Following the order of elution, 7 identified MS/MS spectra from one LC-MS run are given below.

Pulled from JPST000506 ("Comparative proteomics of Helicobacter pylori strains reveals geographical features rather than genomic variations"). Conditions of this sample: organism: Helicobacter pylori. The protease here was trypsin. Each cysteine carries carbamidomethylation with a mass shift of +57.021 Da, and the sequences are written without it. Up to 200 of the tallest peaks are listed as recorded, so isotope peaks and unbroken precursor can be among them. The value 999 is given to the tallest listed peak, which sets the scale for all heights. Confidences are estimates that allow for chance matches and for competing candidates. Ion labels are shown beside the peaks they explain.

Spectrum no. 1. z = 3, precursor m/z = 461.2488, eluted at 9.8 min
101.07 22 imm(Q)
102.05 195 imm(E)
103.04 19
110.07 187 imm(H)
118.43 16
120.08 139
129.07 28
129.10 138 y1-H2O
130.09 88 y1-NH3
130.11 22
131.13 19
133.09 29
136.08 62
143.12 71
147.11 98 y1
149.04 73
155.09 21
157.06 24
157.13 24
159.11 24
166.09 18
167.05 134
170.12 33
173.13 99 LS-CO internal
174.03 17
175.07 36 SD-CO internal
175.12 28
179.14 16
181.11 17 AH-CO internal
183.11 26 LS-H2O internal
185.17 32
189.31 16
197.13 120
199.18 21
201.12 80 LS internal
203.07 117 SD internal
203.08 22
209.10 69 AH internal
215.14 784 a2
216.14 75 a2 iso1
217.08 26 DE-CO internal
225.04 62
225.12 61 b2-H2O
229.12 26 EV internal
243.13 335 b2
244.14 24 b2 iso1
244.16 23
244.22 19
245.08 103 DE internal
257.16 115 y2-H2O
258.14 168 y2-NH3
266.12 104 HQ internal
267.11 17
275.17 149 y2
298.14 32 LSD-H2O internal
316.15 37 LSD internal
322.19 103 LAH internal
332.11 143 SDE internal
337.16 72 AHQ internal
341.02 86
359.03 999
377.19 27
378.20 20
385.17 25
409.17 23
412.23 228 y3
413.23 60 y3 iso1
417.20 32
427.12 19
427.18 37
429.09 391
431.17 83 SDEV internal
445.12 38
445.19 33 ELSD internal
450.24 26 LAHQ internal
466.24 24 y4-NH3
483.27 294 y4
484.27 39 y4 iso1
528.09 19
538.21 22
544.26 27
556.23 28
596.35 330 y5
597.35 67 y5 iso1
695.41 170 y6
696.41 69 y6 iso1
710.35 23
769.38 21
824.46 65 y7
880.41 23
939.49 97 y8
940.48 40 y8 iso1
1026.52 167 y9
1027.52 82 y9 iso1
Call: IELSDEVLAHQK
Conf.: almost certain, 99%
Chemical formula: C60H100N16O21 | Matched intensity: 64% | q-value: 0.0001 | From protein: Elongation factor Ts (tsf, P55975) | Location: 245-256

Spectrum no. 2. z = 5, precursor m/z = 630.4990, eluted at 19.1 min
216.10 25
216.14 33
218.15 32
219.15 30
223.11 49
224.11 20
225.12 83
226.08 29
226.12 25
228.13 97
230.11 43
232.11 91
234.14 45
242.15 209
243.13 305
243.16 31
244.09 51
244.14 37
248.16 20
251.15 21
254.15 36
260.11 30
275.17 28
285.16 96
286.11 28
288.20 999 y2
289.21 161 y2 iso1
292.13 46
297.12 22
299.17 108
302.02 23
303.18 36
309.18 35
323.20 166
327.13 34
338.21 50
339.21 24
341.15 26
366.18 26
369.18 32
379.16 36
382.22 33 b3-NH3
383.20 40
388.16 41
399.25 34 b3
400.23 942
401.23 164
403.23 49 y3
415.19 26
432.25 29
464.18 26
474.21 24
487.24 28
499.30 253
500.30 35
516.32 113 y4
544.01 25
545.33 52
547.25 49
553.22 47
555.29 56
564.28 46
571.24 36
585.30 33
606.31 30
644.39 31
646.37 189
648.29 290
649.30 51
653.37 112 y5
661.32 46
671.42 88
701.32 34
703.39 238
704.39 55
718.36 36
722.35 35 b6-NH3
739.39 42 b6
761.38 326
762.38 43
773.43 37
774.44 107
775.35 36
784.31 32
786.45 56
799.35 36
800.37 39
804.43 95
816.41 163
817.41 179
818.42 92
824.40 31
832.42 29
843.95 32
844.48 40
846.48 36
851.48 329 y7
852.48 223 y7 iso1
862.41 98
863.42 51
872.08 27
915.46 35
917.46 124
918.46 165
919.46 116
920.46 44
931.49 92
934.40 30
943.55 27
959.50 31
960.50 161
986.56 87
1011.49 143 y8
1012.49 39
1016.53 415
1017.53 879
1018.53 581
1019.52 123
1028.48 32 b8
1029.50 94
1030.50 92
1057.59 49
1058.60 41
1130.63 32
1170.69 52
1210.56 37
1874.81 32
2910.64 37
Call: KRNPENECVNCLHCVQVCPTHIDIR
Conf.: highly likely, 90%
Chemical formula: C128H210N44O41S4 | Matched intensity: 18% | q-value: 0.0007

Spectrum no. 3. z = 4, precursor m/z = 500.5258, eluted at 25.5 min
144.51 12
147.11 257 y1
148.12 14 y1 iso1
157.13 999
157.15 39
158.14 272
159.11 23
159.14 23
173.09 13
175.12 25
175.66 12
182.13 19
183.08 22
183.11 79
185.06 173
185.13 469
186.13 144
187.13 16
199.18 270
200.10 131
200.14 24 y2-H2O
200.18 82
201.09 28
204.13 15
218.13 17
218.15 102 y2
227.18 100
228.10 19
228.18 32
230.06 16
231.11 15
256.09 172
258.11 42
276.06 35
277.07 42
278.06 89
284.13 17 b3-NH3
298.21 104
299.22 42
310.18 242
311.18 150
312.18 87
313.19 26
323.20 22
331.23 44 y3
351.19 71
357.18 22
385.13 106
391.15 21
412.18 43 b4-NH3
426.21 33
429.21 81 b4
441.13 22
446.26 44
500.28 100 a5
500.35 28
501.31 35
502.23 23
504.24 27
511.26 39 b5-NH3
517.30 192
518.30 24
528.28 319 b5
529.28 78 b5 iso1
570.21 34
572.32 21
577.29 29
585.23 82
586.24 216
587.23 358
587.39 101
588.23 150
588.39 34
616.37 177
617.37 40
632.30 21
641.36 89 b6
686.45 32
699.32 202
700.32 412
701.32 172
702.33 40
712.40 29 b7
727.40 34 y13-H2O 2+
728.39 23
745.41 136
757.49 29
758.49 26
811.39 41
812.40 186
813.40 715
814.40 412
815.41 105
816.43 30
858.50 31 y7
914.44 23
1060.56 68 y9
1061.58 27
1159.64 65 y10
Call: KGDQVIAQVSDERLEIAK
Conf.: almost certain, 99%
Chemical formula: C85H147N25O30 | Matched intensity: 14% | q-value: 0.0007 | From protein: Alanine--tRNA ligase (alaS, Q9ZJY5) | Location: 535-552

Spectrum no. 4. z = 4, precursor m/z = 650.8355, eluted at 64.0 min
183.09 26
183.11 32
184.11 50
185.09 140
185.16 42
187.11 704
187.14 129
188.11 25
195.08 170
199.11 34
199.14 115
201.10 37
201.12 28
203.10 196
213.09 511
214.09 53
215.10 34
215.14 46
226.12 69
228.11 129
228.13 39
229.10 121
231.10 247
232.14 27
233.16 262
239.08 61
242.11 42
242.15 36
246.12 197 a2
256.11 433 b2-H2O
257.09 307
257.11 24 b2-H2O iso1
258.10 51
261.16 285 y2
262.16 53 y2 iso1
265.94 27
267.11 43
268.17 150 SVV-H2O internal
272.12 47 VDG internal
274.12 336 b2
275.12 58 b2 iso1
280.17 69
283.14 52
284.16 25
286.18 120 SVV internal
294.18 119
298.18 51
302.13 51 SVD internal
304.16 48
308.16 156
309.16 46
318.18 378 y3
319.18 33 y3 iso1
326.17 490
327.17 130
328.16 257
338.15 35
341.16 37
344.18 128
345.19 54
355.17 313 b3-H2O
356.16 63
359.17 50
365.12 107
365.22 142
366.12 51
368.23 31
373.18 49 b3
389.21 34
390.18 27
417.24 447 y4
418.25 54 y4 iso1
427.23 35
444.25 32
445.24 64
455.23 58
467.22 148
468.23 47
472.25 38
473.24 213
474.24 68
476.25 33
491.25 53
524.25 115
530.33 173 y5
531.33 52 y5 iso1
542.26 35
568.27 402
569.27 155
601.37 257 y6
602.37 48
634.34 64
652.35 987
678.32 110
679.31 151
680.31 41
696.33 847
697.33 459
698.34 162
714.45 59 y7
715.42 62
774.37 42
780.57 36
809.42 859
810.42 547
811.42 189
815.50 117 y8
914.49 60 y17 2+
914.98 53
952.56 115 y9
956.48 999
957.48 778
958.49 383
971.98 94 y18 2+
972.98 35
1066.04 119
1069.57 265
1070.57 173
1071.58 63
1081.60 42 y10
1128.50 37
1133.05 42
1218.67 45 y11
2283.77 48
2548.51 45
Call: WSVVSVDGLNTSHHEHTIAIVGNK
Conf.: almost certain, 99%
Chemical formula: C114H178N34O36 | Matched intensity: 21% | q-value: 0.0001 | From protein: Methionine aminopeptidase (map, P56102) | Location: 223-246

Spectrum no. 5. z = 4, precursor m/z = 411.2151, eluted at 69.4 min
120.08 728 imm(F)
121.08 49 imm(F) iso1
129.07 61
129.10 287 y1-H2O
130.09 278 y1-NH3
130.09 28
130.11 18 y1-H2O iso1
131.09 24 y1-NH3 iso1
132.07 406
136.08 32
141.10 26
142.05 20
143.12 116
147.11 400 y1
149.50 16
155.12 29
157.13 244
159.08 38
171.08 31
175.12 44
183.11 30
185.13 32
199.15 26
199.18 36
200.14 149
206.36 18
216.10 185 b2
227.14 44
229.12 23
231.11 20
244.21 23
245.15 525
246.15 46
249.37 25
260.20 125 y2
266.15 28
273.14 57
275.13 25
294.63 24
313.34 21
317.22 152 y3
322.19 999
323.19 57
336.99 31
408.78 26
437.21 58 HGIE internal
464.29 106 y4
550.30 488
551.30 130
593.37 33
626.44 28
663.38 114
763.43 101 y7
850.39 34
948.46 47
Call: TNIFEHHGIEFGIK
Conf.: highly likely, 90%
Chemical formula: C76H112N20O21 | Matched intensity: 37% | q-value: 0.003

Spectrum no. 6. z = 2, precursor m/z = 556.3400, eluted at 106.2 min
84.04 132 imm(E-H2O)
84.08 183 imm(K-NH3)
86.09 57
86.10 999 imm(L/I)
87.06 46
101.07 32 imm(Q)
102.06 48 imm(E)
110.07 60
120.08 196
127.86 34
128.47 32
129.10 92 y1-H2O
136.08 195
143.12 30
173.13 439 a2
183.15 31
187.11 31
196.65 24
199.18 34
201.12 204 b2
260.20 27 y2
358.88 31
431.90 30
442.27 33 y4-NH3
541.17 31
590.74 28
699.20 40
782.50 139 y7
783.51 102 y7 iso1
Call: SLEPIIQALK
Conf.: highly likely, 90%
Chemical formula: C51H90N12O15 | Matched intensity: 72% | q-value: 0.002

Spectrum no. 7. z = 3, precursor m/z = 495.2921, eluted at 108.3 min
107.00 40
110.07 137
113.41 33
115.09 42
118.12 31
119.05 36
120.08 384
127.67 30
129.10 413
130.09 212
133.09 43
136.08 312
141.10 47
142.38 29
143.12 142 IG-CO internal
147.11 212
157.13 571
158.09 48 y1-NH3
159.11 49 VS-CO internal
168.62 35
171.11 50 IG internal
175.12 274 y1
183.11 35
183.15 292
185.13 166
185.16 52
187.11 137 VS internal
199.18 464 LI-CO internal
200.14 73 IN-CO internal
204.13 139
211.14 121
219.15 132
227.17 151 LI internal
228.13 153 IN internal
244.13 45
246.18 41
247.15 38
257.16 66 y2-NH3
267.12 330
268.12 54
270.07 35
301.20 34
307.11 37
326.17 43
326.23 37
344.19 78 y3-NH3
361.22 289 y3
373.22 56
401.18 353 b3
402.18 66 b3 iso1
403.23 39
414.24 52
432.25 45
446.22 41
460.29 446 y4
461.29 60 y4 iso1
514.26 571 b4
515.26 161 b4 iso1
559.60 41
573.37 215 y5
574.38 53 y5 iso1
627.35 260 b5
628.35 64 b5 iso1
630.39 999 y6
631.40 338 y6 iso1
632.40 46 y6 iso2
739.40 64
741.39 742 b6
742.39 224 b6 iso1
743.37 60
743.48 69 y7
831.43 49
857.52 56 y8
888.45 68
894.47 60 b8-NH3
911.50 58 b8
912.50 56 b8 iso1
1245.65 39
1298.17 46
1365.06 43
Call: REDLINIGLVSVR
Conf.: almost certain, 99%
Chemical formula: C64H114N20O20 | Matched intensity: 58% | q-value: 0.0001